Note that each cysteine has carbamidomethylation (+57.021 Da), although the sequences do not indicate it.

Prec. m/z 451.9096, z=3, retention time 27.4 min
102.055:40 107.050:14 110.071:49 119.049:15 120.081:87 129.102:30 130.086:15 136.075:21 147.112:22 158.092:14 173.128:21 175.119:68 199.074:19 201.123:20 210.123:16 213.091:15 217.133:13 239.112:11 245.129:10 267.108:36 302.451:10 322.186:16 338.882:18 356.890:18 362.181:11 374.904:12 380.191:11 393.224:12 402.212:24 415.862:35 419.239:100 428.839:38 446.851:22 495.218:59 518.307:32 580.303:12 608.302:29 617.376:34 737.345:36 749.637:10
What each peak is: y1 = 175.119, y2 = 322.186, y3 = 419.239, y3++ = 210.123, y4 = 518.307, y5 = 617.376, b2 = 267.108, b3 = 380.191, b4 = 495.218, b5 = 608.302, b6 = 737.345, y1-NH3 = 158.092, y3-NH3 = 402.212, b3-H2O = 362.181, a2 = 239.112, a5 = 580.303, int PF-CO = 217.133, int PF = 245.129, immonium E = 102.055, immonium H = 110.071, immonium F = 120.081
Likeliest peptide: HELDIEVVPFR
Conf.: very high, 99%
Intensity explained: 66%
Bonds covered: 9 of 10
Protein: Sulfate adenylyltransferase (MET3, P08536)
Organism: Saccharomyces cerevisiae
Observed mass: 1352.707 Da

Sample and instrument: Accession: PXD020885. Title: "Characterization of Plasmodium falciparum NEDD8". The sample material stems from Saccharomyces cerevisiae. The digest was prepared with trypsin. Fragmentation by HCD; spectra measured on Q Exactive HF.